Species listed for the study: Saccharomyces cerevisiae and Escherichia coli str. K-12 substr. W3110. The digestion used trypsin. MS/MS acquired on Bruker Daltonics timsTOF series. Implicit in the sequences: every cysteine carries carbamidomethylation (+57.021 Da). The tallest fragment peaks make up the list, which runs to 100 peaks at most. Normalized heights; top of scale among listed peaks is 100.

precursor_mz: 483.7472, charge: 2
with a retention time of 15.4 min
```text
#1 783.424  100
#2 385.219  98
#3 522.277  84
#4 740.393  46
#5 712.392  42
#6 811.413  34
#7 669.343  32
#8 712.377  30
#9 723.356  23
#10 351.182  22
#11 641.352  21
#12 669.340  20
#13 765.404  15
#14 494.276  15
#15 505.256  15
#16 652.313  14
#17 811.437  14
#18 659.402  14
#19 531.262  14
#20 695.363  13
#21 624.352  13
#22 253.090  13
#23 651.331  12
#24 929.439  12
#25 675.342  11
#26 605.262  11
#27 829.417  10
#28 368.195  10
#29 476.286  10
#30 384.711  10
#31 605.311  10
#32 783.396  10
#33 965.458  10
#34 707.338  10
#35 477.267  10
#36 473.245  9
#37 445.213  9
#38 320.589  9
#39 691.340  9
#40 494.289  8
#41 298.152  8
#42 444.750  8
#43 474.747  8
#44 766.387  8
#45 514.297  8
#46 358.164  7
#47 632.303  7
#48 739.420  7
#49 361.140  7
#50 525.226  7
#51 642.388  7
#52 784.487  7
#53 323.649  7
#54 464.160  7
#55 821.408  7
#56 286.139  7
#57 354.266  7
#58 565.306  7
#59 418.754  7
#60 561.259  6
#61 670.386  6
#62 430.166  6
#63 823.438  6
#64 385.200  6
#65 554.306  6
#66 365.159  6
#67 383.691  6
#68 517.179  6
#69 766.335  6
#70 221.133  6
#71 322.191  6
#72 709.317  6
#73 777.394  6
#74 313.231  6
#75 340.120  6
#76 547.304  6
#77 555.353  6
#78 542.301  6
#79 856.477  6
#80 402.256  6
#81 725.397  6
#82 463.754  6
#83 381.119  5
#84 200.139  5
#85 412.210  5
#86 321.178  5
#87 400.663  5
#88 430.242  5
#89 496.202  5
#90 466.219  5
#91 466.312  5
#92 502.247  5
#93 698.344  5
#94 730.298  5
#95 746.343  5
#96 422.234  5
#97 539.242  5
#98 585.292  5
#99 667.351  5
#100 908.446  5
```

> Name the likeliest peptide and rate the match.
RLDHFAAH (good)

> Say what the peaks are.
y3+: 298.15
y4+: 445.21
b3+: 385.22
b4+: 522.28
b5+: 669.34
b6+: 740.39
b7+: 811.41
b3-NH3+: 368.20
b4-NH3+: 505.26
b5-H2O+: 651.33
b5-NH3+: 652.31
b6-NH3+: 723.36
a5+: 641.35
a7+: 783.42
precursor-H2O++: 474.75

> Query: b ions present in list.
b3, b4, b5, b6 and b7.